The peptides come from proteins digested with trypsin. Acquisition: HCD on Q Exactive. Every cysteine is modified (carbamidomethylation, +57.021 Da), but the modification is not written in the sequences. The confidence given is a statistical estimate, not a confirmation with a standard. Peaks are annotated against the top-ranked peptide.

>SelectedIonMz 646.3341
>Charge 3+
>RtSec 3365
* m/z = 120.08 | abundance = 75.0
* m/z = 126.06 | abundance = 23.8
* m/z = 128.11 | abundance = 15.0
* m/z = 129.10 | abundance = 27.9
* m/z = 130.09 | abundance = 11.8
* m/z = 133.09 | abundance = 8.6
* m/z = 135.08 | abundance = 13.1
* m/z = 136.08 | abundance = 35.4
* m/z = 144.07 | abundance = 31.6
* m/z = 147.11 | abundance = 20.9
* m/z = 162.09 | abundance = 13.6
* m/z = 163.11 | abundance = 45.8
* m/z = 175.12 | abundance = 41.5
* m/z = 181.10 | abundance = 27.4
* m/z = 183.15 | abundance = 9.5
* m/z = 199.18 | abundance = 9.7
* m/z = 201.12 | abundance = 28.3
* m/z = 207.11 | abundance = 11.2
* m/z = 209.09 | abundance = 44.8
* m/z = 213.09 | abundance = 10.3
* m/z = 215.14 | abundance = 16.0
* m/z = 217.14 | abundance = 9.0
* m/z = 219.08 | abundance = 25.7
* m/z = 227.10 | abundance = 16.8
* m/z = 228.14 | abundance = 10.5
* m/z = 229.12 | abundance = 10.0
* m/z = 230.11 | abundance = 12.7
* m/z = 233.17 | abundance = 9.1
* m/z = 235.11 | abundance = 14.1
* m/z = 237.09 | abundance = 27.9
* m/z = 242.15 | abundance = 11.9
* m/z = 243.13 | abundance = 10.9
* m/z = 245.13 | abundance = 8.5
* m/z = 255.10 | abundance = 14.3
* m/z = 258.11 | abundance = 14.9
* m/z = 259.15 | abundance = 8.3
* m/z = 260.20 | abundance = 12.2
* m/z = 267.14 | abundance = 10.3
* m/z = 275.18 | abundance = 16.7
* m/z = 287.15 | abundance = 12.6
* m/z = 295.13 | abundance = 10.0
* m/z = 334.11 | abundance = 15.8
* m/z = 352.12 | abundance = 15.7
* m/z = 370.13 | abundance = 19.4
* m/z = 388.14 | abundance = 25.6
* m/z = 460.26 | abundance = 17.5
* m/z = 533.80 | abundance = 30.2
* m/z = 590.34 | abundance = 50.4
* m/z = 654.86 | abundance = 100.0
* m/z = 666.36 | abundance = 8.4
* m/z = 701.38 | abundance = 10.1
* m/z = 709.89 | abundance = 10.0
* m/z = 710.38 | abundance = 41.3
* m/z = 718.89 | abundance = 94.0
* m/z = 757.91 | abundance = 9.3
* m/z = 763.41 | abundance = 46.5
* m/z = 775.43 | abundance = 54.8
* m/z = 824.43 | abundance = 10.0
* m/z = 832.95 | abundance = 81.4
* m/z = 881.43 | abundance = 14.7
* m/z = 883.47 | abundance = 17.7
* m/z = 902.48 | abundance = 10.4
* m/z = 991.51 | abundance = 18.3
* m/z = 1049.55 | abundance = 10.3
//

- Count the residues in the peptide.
  The peptide is 16 residues long.

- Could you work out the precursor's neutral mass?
  Subtract 1.00728 from the m/z and multiply the result by 3: 1935.980 Da.

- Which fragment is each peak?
  120.08 -> imm(F), 144.07 -> a(1), 175.12 -> y(1), 201.12 -> int(SI), 215.14 -> int(EL-CO), 217.14 -> int(PF-CO), 229.12 -> int(DL), 230.11 -> int(QE-CO), 242.15 -> int(LQ), 243.13 -> int(EL), 245.13 -> int(PF), 255.10 -> b(2)-H2O, 258.11 -> int(QE), 370.13 -> b(3)-H2O, 388.14 -> b(3), 460.26 -> y(8)++, 533.80 -> y(9)++, 590.34 -> y(10)++, 654.86 -> y(11)++, 666.36 -> y(6), 709.89 -> y(12)-H2O++, 710.38 -> y(12)-NH3++, 718.89 -> y(12)++, 763.41 -> y(7), 775.43 -> y(13)++, 824.43 -> y(14)-NH3++, 832.95 -> y(14)++, 883.47 -> y(15)++, 1049.55 -> y(9)-NH3

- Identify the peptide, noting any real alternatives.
  (+42.01)-ETDLQELFRPFGSISR [85%]